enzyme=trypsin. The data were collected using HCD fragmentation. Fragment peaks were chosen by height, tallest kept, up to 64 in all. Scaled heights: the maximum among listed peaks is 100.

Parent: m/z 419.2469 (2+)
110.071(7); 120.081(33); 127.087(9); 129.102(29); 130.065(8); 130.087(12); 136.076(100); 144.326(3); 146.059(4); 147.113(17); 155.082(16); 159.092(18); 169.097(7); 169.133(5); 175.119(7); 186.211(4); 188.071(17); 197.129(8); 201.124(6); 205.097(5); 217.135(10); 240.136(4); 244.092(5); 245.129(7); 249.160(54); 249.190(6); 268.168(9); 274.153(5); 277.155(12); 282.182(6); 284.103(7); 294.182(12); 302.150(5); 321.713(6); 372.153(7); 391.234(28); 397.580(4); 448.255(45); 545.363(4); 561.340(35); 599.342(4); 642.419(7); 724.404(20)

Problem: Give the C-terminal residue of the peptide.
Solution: Lysine, written K.

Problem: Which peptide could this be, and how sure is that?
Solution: LYLGPFK
Estimated confidence: 0.99

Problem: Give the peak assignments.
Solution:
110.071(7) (n/a); 120.081(33) (F immonium); 127.087(9) (int. GP-CO); 129.102(29) (y1-H2O+); 130.065(8) (n/a); 130.087(12) (y1-NH3+); 136.076(100) (Y immonium); 144.326(3) (n/a); 146.059(4) (n/a); 147.113(17) (y1+); 155.082(16) (int. GP); 159.092(18) (n/a); 169.097(7) (n/a); 169.133(5) (n/a); 175.119(7) (n/a); 186.211(4) (n/a); 188.071(17) (n/a); 197.129(8) (n/a); 201.124(6) (n/a); 205.097(5) (n/a); 217.135(10) (int. PF-CO); 240.136(4) (n/a); 244.092(5) (n/a); 245.129(7) (int. PF); 249.160(54) (a2+); 249.190(6) (n/a); 268.168(9) (n/a); 274.153(5) (n/a); 277.155(12) (b2+); 282.182(6) (n/a); 284.103(7) (n/a); 294.182(12) (y2+); 302.150(5) (int. GPF); 321.713(6) (n/a); 372.153(7) (n/a); 391.234(28) (y3+); 397.580(4) (n/a); 448.255(45) (y4+); 545.363(4) (n/a); 561.340(35) (y5+); 599.342(4) (n/a); 642.419(7) (n/a); 724.404(20) (y6+)